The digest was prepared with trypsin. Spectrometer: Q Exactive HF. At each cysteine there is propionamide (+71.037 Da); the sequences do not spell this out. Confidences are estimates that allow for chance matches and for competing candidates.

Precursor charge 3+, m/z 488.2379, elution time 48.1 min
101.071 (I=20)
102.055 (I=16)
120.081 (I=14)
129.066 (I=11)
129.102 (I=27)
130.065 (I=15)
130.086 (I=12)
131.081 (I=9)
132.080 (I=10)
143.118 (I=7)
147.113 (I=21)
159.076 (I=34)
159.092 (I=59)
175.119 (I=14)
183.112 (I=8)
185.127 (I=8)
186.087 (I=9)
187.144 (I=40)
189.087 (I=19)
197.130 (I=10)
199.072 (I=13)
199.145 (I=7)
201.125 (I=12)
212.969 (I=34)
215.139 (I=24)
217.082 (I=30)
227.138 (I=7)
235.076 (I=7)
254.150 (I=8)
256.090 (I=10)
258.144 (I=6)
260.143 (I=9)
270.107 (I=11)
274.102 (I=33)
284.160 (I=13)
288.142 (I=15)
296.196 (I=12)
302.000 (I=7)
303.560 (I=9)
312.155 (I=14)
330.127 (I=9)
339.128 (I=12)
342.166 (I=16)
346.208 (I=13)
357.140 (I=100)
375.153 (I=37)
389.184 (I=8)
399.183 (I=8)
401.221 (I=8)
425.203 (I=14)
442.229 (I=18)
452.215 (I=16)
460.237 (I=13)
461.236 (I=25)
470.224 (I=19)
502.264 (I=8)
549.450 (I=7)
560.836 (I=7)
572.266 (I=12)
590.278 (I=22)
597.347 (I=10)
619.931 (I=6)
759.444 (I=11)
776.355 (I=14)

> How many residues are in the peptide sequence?
Residues: 12.

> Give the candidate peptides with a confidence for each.
LCLTGQWEDAQK
ID confidence: near certain, 99%
Not ruled out: -

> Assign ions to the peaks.
immonium Q 101.071, immonium E 102.055, y1-H2O 129.102, y1-NH3 130.086, y1 147.113, immonium W 159.092, y2-NH3 258.144, a2 260.143, y3 346.208, int. CLT 389.184, b3 401.221, y4 461.236, b4 502.264, y5-H2O 572.266, y5 590.278, y6 776.355

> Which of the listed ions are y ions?
y1, y3, y4, y5 and y6.

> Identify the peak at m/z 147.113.
m/z 147.113, ion y1, the last residue (K), charge 1+.

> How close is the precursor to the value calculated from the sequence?
The error is -0.2 ppm, given a calculated m/z of 488.2380.

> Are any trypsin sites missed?
Missed sites: 0.